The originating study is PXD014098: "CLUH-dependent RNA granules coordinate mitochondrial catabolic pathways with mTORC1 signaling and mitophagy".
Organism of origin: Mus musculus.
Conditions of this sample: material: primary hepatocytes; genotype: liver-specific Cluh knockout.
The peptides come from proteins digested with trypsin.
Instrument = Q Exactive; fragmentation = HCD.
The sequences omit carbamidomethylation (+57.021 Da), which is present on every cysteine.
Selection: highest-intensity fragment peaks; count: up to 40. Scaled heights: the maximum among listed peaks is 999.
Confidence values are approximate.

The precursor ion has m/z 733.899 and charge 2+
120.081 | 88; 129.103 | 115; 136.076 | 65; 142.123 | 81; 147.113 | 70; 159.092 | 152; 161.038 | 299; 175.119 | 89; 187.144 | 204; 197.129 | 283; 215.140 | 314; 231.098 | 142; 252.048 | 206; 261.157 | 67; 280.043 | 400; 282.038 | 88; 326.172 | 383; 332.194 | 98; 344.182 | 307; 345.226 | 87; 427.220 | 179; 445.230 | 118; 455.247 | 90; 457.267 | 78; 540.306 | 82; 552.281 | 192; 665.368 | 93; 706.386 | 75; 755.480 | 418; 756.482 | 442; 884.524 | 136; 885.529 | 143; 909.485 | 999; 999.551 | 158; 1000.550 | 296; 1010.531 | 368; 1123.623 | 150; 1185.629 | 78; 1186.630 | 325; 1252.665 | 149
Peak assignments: 120.081 -> imm. F; 129.103 -> y1-H2O; 136.076 -> imm. Y; 147.113 -> y1; 187.144 -> a2; 197.129 -> b2-H2O; 215.140 -> b2; 231.098 -> internal TQ(+0.98); 261.157 -> y3; 326.172 -> b3-H2O; 332.194 -> y4; 344.182 -> b3; 445.230 -> internal TQ(+0.98)LT; 455.247 -> y9++; 457.267 -> b4; 540.306 -> b5-H2O; 552.281 -> y6; 665.368 -> y7; 909.485 -> y9; 1010.531 -> y10; 1123.623 -> y11; 1252.665 -> y12
Likeliest peptide: ITQ(+0.98)LTPFIGYAGGK (99%)
Modifications: deamidation on Q3
Chemical formula: C69H107N15O20
Theoretical neutral mass: 1465.7817 Da
Explained intensity: 55%
Bond coverage: 9 of 13
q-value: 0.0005
Protein match: Long-chain fatty acid transport protein 2 (Slc27a2, O35488)
Protein positions: 429-442
Protein's organism: Mus musculus
Residues the ladder does not order: I1-T2, P6-F7, G9-Y10